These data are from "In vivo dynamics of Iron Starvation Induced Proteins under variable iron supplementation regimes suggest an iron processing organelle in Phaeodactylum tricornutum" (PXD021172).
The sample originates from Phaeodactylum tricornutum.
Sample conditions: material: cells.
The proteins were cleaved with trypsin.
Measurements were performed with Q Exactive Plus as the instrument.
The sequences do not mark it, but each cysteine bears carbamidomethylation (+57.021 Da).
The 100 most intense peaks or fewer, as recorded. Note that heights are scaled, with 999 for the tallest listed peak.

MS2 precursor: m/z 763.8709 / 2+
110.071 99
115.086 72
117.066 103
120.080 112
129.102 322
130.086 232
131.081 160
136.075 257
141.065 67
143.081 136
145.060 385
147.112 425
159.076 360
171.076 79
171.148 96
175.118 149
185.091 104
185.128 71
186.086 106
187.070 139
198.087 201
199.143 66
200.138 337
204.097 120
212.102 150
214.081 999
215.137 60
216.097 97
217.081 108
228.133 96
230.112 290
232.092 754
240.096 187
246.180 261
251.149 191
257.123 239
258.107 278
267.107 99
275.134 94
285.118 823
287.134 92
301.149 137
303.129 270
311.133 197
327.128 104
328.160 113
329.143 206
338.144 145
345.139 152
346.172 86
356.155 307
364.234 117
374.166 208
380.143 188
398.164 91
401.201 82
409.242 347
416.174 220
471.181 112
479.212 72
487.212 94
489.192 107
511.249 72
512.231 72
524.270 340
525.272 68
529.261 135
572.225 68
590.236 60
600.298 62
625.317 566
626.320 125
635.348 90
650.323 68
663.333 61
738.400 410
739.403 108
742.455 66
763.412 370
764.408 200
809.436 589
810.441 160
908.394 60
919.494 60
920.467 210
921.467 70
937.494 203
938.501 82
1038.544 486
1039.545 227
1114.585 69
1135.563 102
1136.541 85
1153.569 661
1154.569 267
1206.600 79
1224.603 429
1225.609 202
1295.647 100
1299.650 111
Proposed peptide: SGSAADTQALTDYVK
Confidence: confident
Modifications: none; Monoisotopic mass: 1525.7260 Da; Precursor error: +0.8 ppm; Matched intensity: 77%; Bonds covered: 13 of 14; Protein: Proteasome endopeptidase complex (PTTT1_LOCUS46801, A0A8J9X6G3); Precursor neutral mass: 1525.727 Da
Annotation: 214.081: b3-H2O, 285.118: b4-H2O, 232.092: b3, 1153.569: y10, 809.436: y7, 625.317: y5, 1038.544: y9, 1224.603: y11, 147.112: y1, 738.400: y6, 145.060: b2, 159.076: SA internal, 409.242: y3, 524.270: y4, 129.102: y1-H2O, 356.155: b5-H2O, 230.112: TQ internal, 258.107: AAD internal, 303.129: b4, 1154.569: y10 isotope, 246.180: y2, 136.075: Imm-Y, 130.086: y1-NH3, 1039.545: y9 isotope, 416.174: ADTQ internal, 920.467: y8-NH3, 374.166: b5, 937.494: y8, 1225.609: y11 isotope, 198.087: GSA-H2O internal, 380.143: TDY internal, 810.441: y7 isotope, 131.081: SA-CO internal, 345.139: DTQ internal, 212.102: TQ-H2O internal, 187.070: AD internal, 301.149: TQA internal, 143.081: AA internal, 626.320: y5 isotope, 204.097: a3, 471.181: b6-H2O, 739.403: y6 isotope, 217.081: DT internal, 489.192: b6, 327.128: DTQ-H2O internal, 117.066: a2, 1135.563: y10-H2O, 1295.647: y12, 216.097: GSA internal, 275.134: a4, 287.134: GSAA internal, 346.172: a5, 1136.541: y10-NH3, 401.201: ALTD internal, 938.501: y8 isotope, 1206.600: y11-H2O, 115.086: AA-CO internal, 479.212: TDYV internal, 185.128: AL internal, 921.467: y8-NH3 isotope, 525.272: y4 isotope, 572.225: b7-H2O, 141.065: SA-H2O internal, 590.236: b7, 215.137: LT internal